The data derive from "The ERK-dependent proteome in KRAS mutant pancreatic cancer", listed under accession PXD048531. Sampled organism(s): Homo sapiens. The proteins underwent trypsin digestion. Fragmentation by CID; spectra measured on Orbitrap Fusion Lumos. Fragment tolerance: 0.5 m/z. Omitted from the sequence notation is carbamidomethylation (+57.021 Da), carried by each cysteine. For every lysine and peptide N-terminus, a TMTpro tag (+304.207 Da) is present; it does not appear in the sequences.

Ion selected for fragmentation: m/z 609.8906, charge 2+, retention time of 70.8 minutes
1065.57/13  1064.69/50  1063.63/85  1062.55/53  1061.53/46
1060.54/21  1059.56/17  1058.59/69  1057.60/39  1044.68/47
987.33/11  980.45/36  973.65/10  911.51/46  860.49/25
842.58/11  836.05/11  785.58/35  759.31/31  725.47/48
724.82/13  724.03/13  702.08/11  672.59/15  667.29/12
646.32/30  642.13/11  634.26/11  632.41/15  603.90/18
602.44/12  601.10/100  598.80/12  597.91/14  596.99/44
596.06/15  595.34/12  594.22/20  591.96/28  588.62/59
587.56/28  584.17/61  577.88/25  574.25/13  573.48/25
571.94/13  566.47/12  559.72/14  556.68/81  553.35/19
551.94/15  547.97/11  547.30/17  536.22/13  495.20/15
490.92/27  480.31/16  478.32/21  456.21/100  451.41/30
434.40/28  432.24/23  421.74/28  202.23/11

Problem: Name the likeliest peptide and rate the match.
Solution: ELVITIAR
Est. probability: 99%

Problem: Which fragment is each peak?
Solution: 573.48 [y5]; 672.59 [y6]; 785.58 [y7]; 434.40 [b1]; 547.30 [b2]; 646.32 [b3]; 759.31 [b4]; 860.49 [b5]; 973.65 [b6]; 1044.68 [b7]; 842.58 [b5-H2O]; 601.10 [parent-H2O++]

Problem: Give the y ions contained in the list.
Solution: y5, y6 and y7.

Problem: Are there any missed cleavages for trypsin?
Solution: None were missed.

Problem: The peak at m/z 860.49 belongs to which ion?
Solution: The ion b5 accounts for m/z 860.49: the first 5 residues (ELVIT), charge 1+.

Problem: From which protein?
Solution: PIH1 domain-containing protein 1 (PIH1D1, Q9NWS0), residues 140 to 147.